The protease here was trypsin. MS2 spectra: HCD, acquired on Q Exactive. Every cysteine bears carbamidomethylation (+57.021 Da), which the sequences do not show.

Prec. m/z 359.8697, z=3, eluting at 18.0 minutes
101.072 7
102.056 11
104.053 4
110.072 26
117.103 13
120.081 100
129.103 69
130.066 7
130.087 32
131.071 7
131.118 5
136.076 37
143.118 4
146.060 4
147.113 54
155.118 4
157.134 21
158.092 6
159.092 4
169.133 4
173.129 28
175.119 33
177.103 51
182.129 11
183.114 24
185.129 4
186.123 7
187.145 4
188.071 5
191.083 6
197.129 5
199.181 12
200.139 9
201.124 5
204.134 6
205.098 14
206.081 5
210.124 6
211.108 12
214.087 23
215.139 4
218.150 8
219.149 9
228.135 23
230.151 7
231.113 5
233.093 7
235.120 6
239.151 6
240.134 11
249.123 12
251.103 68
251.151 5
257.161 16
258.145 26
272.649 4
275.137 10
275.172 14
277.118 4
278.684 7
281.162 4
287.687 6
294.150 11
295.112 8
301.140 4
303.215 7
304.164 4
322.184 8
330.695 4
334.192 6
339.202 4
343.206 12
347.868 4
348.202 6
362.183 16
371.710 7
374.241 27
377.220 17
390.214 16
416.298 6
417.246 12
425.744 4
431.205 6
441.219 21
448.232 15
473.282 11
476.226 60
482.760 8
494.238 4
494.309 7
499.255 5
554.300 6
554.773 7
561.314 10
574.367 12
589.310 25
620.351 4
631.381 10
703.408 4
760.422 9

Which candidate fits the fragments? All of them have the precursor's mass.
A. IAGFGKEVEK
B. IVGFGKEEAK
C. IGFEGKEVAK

Answer: C
b and y ions with a match: 3 for A, 5 for B and 7 for C.

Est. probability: 99%
Peak annotations:
imm(E): 102.056
imm(F): 120.081
y(1)-H2O: 129.103
y(1)-NH3: 130.087
a(2): 143.118
y(1): 147.113
y(2)-H2O: 200.139
y(2)-NH3: 201.124
y(2): 218.150
y(5)^2: 287.687
y(7)-H2O^2: 371.710
y(9)^2: 482.760
y(5): 574.367
y(6): 631.381
y(7): 760.422